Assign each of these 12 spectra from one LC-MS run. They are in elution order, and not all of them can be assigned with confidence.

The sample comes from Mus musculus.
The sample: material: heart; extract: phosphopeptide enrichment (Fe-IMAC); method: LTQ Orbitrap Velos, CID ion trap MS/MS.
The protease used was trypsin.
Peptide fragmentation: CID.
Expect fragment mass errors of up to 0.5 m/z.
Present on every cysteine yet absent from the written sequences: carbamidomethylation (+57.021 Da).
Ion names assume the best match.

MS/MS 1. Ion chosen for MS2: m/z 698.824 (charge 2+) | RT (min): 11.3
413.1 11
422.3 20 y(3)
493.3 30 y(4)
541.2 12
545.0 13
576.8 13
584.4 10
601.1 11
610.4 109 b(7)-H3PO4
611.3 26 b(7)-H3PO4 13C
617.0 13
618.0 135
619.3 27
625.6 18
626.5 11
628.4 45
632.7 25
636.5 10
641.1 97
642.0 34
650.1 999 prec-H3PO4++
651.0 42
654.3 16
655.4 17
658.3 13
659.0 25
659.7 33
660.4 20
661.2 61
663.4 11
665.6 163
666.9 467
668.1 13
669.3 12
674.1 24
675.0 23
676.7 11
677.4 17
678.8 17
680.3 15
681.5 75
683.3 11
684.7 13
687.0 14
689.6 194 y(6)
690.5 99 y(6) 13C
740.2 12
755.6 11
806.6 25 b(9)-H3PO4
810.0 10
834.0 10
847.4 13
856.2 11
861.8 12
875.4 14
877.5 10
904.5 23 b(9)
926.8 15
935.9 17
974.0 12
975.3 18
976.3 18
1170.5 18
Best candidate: ARGQGAS[Phospho]PVAM[Oxidation]QK
Conf.: 99%
Modifications: phosphorylation on S7 and oxidation on M11; Monoisotopic mass: 1395.6330 Da; Residues whose order the peaks leave open: A1-S7, P8-V9, M11-K13

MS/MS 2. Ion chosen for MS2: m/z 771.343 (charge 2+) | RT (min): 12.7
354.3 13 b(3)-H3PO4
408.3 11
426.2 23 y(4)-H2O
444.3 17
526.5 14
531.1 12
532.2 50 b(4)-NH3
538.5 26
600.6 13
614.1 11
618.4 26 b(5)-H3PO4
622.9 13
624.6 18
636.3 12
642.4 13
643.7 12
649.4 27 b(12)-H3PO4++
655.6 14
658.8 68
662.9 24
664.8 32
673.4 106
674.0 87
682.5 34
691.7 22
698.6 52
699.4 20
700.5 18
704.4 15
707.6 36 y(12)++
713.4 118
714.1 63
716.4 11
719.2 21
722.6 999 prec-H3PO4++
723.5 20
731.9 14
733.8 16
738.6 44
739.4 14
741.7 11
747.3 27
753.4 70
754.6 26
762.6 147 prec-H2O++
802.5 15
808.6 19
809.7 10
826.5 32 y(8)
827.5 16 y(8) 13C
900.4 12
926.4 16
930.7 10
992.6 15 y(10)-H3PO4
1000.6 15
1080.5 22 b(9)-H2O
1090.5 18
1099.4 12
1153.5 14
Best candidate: KRS[Phospho]PS[Phospho]PSPTPEAK
Conf.: 65%
Other candidates: KRS[Phospho]PSPS[Phospho]PTPEAK [25%]
Positional isomers that this scan does not fully resolve.

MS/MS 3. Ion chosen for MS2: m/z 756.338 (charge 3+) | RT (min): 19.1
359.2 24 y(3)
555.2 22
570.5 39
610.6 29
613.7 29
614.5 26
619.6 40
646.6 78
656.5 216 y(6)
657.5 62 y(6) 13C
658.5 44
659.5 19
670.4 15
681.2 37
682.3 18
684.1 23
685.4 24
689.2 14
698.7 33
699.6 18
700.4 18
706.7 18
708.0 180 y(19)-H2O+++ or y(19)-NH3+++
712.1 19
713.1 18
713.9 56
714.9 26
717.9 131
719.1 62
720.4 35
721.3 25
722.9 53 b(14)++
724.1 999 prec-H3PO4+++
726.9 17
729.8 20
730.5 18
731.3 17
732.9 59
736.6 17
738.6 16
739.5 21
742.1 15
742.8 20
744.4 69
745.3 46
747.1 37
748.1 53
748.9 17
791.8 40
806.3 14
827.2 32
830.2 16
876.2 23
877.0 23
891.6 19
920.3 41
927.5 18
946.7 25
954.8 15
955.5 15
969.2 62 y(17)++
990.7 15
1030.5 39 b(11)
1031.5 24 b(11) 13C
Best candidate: AGSDGEANKAEERES[Phospho]PTVSPR
Conf.: 95%
Modifications: phosphorylation on S15; Monoisotopic mass: 2265.9863 Da; Residues whose order the peaks leave open: A1-D4, G5-E11, E12-E14, P16-V18, S19-R21

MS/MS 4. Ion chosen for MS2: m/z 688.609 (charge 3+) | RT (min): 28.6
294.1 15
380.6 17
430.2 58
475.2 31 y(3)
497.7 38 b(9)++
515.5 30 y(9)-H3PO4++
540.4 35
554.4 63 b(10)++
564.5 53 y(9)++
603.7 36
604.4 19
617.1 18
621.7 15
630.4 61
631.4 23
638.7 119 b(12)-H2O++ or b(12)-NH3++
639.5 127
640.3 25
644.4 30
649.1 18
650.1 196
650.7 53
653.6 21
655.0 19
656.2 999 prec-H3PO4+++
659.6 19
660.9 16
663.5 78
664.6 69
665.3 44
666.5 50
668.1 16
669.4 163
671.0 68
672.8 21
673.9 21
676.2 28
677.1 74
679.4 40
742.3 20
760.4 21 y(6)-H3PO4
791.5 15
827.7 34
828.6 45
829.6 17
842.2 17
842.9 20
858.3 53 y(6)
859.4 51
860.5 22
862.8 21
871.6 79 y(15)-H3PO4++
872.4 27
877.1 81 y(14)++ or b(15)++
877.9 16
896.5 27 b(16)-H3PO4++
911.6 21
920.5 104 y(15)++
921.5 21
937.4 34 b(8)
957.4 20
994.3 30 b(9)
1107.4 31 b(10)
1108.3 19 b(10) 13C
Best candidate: SHSHEDEDGIVSS[Phospho]EYHR
Conf.: 50%
Other candidates: SHSHEDEDGIVS[Phospho]SEYHR [50%]
Positional isomers that this scan does not fully resolve.

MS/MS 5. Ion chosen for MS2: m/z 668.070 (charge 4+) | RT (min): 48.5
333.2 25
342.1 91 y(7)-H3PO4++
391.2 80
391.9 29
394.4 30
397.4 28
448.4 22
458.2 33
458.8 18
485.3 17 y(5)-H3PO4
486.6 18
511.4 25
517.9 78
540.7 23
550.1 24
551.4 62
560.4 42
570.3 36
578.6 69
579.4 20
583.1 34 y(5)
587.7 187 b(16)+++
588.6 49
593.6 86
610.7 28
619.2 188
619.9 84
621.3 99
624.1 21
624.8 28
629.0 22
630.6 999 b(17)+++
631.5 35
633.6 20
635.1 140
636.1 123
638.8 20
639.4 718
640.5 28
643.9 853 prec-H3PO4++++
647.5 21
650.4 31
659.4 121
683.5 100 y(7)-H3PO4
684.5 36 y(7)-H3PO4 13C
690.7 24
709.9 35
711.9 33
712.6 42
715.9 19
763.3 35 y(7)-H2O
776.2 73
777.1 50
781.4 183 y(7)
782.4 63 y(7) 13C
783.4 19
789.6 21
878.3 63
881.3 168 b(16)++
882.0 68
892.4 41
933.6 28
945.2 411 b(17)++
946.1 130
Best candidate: [Gln->pyro-Glu]-QGHREPVQGEIAHQPLQPTGPS[Phospho]SR
Conf.: 55%
Other candidates: [Gln->pyro-Glu]-QGHREPVQGEIAHQPLQPTGPSS[Phospho]R [35%]; [Gln->pyro-Glu]-QGHREPVQGEIAHQPLQPT[Phospho]GPSSR [10%]
Positional isomers that this scan does not fully resolve.

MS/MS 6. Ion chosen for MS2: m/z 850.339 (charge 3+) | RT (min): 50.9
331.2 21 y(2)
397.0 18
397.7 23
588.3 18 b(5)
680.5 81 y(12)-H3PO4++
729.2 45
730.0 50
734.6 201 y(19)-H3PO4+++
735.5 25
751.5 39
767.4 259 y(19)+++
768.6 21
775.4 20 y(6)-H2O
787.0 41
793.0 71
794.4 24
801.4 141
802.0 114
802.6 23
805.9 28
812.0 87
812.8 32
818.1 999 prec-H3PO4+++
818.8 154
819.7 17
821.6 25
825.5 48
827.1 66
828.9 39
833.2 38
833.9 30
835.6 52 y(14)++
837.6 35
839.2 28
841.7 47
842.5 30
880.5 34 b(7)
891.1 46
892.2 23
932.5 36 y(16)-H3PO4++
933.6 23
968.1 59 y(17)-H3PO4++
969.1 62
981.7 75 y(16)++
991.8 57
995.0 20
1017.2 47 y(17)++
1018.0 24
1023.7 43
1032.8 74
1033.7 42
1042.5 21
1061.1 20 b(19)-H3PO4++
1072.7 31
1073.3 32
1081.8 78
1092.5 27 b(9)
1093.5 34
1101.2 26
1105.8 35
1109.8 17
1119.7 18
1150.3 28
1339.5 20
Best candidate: SYHEAYEPDYGGGYS[Phospho]PSYDRR
Conf.: 85%
Other candidates: SYHEAYEPDYGGGYSPS[Phospho]YDRR [10%]
Positional isomers that this scan does not fully resolve.
Modifications: phosphorylation on S15; Monoisotopic mass: 2547.9969 Da; Residues whose order the peaks leave open: S1-Y2, H3-E4, Y6-E7, P8-D9, Y10-D19

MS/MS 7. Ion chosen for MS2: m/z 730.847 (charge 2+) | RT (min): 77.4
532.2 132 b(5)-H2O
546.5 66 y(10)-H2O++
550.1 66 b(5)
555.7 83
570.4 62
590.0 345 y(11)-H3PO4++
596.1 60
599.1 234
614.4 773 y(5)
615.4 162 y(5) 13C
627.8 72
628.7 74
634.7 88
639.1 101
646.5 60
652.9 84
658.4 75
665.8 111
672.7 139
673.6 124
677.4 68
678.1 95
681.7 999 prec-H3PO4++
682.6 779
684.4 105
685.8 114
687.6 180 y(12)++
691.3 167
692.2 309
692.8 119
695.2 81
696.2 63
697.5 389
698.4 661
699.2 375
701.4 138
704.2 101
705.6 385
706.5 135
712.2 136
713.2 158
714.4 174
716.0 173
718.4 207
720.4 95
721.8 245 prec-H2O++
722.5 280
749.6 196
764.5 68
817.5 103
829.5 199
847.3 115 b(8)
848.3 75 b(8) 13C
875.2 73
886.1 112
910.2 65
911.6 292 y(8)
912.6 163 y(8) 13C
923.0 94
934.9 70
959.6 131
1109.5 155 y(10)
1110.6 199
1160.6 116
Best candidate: SPS[Phospho]PTPSLPPSWK
Conf.: 65%
Other candidates: S[Phospho]PSPTPSLPPSWK [20%]; anything else [15%]
Positional isomers that this scan does not fully resolve.

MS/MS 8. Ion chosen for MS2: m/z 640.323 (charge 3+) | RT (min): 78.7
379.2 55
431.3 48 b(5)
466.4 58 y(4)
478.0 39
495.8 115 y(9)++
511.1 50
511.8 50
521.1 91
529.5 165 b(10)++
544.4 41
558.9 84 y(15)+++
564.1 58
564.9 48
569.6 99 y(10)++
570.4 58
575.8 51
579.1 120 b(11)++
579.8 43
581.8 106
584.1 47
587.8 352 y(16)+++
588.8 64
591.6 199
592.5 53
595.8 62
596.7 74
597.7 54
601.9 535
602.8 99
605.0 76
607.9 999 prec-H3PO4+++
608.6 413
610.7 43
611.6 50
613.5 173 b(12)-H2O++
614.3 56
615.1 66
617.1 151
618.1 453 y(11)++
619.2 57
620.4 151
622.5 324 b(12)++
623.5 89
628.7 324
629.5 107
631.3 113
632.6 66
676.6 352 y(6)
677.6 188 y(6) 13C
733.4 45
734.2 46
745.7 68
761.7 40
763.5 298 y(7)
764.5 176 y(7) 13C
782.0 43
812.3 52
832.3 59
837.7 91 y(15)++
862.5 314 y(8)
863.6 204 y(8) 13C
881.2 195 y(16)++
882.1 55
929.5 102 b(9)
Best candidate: ASSGKSS[Phospho]PFKVSPLSFGR
Conf.: 30%
Other candidates: ASS[Phospho]GKSSPFKVSPLSFGR [25%]; ASSGKS[Phospho]SPFKVSPLSFGR [25%]; AS[Phospho]SGKSSPFKVSPLSFGR [5%]
Positional isomers that this scan does not fully resolve.

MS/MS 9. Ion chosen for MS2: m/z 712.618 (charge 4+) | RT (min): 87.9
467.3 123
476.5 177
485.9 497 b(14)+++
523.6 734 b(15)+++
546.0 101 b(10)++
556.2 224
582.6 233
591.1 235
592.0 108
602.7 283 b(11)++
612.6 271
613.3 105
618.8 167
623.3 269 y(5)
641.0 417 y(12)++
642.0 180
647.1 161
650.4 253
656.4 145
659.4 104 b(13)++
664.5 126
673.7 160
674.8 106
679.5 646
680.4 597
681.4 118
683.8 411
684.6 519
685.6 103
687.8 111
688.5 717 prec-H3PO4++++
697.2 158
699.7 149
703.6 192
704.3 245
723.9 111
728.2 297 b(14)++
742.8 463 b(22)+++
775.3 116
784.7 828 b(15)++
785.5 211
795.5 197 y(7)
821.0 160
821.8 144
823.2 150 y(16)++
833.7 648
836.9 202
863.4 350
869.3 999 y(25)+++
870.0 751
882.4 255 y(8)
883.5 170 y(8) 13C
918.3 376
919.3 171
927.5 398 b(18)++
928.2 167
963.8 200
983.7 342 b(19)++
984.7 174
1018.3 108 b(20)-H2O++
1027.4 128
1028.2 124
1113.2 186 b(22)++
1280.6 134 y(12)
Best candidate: NKPRPPSLSLLGGHLPSTLSDGPSS[Phospho]PR
Conf.: 75%
Other candidates: NKPRPPSLSLLGGHLPSTLSDGPS[Phospho]SPR [25%]
Positional isomers that this scan does not fully resolve.

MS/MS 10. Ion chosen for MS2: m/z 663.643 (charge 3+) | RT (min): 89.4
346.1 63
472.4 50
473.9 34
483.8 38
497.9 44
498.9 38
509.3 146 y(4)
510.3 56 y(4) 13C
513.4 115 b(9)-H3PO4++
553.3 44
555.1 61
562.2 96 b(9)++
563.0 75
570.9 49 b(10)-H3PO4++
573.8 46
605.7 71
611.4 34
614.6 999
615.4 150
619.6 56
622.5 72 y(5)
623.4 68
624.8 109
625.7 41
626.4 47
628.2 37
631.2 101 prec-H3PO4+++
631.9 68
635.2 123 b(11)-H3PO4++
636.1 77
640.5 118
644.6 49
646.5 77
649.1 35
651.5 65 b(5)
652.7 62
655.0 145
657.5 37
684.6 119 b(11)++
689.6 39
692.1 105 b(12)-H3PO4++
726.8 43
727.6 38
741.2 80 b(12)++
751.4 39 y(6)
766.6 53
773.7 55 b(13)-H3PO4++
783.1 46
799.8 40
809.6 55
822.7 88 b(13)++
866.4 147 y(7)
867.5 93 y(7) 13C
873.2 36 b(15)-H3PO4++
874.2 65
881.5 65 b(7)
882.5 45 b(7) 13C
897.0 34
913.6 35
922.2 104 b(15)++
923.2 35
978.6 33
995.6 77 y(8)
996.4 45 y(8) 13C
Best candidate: LEKS[Phospho]IDDLEDELYAQK
Conf.: 99%
Modifications: phosphorylation on S4; Monoisotopic mass: 1987.9027 Da; Residues whose order the peaks leave open: L1-I5, A14-Q15

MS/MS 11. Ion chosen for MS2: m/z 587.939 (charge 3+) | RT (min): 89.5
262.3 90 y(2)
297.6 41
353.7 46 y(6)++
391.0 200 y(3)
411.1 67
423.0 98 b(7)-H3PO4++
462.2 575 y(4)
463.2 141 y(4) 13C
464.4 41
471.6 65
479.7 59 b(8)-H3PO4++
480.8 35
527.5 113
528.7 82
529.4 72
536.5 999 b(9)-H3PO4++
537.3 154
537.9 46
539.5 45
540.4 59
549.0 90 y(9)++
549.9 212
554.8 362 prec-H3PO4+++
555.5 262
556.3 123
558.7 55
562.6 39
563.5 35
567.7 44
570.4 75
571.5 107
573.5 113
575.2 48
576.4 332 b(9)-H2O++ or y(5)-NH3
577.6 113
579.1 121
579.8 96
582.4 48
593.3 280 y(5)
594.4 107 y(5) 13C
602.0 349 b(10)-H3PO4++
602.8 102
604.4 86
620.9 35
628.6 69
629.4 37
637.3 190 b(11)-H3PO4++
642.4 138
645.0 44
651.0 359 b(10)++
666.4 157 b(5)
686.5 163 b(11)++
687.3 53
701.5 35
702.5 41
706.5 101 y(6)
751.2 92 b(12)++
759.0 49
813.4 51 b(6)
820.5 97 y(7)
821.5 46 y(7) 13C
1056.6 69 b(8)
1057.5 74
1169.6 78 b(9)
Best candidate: RLS[Phospho]TQFENLMAESR
Conf.: 75%
Other candidates: RLST[Phospho]QFENLMAESR [25%]
Positional isomers that this scan does not fully resolve.

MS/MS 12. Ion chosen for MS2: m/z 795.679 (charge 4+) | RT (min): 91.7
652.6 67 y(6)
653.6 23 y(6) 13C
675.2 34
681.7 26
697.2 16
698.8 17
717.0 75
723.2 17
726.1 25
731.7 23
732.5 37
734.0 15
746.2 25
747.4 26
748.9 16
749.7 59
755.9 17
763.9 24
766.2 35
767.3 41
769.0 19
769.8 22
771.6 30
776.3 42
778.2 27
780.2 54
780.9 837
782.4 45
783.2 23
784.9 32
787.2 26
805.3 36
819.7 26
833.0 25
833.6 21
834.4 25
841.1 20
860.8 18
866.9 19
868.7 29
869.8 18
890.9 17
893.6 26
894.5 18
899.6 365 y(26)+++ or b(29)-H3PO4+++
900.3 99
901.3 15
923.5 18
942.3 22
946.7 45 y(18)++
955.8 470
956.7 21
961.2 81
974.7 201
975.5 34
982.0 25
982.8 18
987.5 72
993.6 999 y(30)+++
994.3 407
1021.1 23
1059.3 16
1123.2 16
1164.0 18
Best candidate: TTGGPAPVVRPAIAGVATTTSLRADS[Phospho]PPAVIR
Conf.: 75%
Other candidates: TTGGPAPVVRPAIAGVATTTS[Phospho]LRADSPPAVIR [10%]; TTGGPAPVVRPAIAGVATTT[Phospho]SLRADSPPAVIR [5%]
Positional isomers that this scan does not fully resolve.